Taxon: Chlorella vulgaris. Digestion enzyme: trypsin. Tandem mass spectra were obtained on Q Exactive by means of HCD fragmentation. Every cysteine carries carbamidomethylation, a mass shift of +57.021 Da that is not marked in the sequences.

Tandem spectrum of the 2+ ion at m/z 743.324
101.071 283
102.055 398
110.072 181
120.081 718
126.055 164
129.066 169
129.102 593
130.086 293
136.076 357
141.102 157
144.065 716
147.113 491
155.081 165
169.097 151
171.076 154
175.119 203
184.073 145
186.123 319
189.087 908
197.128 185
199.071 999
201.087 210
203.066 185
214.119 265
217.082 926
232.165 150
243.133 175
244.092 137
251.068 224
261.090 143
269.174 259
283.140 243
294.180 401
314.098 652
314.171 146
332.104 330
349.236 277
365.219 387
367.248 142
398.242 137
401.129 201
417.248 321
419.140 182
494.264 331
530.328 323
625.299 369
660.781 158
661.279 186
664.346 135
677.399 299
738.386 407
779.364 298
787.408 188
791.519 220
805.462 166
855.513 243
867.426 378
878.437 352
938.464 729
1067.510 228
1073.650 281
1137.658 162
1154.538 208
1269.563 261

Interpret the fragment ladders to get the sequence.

Precursor at m/z 743.324 and 2+, hence neutral mass 1484.633 Da.

The y series is read from the C-terminus and starts from water plus a proton (19.018):
y1 147.113: +128.095 = K
y2 294.180: +147.067 = F
y3 365.219: +71.039 = A
y4 494.264: +129.045 = E
y5 625.299: +131.035 = M
y6 738.386: +113.087 = L/I
y7 867.426: +129.040 = E
y8 938.464: +71.038 = A
y9 1067.510: +129.046 = E
y10 1154.538: +87.028 = S
y11 1269.563: +115.025 = D
MH+ - last y ion: 216.08 = possibly D + T, or E + S (order not shown)

b series | from N-terminus | start H+ (1.007):
b2 217.082: +216.075 = possibly D + T, or E + S (order not shown)
b3 332.104: +115.022 = D
b4 419.140: +87.036 = S

These steps get as far as <gap 216.075>DSEAELMEAFK, leaving the gaps open. Mass does not tell L from I, so L stands for either.

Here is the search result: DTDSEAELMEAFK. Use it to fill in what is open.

DT weighs 216.075, for the gap of 216.075.
Peptide mass: 1484.634 Da (calculated).

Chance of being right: 99%
Fragment assignments: 147.113 (y1), 294.180 (y2), 365.219 (y3), 494.264 (y4), 625.299 (y5), 738.386 (y6), 867.426 (y7), 938.464 (y8), 1067.510 (y9), 1154.538 (y10), 1269.563 (y11), 217.082 (b2), 332.104 (b3), 419.140 (b4), 129.102 (y1-H2O), 130.086 (y1-NH3), 199.071 (b2-H2O), 314.098 (b3-H2O), 401.129 (b4-H2O), 189.087 (a2), 201.087 (internal EA), 203.066 (internal DS), 243.133 (internal EL), 261.090 (internal ME), 314.171 (internal AEL), 102.055 (immonium E), 120.081 (immonium F)